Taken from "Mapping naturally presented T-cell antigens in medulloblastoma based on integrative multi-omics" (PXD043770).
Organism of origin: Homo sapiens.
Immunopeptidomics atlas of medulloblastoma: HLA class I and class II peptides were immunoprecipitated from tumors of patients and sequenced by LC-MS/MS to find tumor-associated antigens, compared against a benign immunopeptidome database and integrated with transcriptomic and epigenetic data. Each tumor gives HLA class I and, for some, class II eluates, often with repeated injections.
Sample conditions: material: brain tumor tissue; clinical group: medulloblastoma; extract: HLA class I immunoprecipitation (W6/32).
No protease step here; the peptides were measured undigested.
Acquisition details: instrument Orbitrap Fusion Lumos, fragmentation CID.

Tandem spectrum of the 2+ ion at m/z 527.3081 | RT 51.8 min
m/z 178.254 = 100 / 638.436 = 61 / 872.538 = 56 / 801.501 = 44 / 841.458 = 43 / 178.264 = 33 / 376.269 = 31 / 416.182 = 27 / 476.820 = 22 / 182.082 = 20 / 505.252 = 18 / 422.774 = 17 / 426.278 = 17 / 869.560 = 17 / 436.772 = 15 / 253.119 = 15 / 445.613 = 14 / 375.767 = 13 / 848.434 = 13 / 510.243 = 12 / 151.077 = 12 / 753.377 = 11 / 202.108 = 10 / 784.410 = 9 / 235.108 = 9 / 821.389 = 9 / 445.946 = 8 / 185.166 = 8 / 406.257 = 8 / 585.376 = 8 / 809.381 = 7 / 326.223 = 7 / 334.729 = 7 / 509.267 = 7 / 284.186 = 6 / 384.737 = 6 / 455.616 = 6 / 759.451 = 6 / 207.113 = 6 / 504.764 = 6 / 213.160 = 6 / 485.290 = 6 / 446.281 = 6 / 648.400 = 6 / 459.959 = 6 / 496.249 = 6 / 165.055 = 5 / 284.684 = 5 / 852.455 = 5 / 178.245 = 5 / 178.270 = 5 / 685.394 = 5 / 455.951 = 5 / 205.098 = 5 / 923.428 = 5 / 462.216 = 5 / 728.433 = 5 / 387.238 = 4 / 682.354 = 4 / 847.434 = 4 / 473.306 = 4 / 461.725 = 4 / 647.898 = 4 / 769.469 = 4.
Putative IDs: {"IVGRVLYAY": "secure, 99%"}
Modified residues: none
Chemical formula: C51H80N12O12
Theoretical neutral mass: 1052.6019 Da
Mass error: -0.2 ppm
Share of listed intensity explained: 35%
Protein: Glutathione S-transferase 3, mitochondrial (MGST3, O14880)
Residues whose order the peaks leave open: I1-V2, G3-L6
Fragment matches:
638.436 → b6
872.538 → b8
801.501 → b7
841.458 → y7
416.182 → y3
182.082 → y1
436.772 → b8^2
253.119 → y2
235.108 → y2-18
185.166 → a2
213.160 → b2